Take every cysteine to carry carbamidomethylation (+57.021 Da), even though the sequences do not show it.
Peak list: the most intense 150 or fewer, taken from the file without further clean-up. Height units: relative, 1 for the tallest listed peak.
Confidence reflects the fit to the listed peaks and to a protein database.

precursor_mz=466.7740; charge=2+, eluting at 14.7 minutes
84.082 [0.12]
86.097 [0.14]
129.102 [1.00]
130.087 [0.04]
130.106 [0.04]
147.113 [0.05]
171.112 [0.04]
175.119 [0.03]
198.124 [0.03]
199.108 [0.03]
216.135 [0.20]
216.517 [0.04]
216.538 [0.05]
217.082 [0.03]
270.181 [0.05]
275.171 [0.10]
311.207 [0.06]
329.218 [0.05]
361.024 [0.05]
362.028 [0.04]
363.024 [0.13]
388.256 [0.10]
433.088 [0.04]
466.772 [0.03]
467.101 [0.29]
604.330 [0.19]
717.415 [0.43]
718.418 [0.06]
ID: SKLSELGAK
Estimated confidence: good
Close rivals: none
Observed mass: 931.533 Da
Residues the ladder does not order: S1-K2, S4-E5, G7-A8
Explained peaks: y1 147.113, y3 275.171, y4 388.256, y6 604.330, y7 717.415, b2 216.135, b3 329.218, y1-H2O 129.102, y1-NH3 130.087, b2-H2O 198.124, b2-NH3 199.108, b3-H2O 311.207, precursor 2+ 466.772, int(LG) 171.112, int(SE) 217.082, Imm-K-NH3 84.082, Imm-L/I 86.097, y1-H2O 13C 130.106, y7 13C 718.418

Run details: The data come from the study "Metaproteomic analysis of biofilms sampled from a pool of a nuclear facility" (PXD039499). Sample conditions: organism: biofilm bacterial community (Sphingomonas, Caulobacter, Acidovorax); material: biofilm scraped from pool wall; setting: storage pool for radioactive materials in a nuclear facility. The peptides result from digestion with trypsin. Run on Q Exactive HF.